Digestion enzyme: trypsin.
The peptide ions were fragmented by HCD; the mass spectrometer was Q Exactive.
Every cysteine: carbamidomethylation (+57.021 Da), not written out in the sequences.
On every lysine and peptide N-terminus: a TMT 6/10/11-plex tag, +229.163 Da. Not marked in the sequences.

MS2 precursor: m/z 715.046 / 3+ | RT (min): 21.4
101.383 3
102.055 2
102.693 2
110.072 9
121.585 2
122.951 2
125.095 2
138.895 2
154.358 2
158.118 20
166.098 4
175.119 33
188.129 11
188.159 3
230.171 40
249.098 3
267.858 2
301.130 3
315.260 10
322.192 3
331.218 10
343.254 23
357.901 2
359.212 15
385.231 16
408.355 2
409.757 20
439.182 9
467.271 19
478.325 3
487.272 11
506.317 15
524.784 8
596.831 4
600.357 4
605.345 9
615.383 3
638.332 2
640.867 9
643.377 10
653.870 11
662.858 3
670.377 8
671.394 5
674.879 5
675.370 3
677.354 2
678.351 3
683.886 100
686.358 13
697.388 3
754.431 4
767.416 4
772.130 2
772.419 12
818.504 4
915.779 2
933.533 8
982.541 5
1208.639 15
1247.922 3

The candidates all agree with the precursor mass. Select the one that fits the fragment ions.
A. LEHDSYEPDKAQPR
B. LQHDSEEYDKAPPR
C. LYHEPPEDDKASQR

Option C.

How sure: 0.99
Fragment matches: 175.119 y1, 818.504 y5, 409.757 y5^2, 933.533 y6, 467.271 y6^2, 524.784 y7^2, 686.358 y10^2, 343.254 b1, 506.317 b2, 643.377 b3, 322.192 b3^2, 772.419 b4, 677.354 y10-18^2, 315.260 a1, 478.325 a2, 615.383 a3, 439.182 int(PPED), 102.055 E immonium, 110.072 H immonium, 230.171 tag ion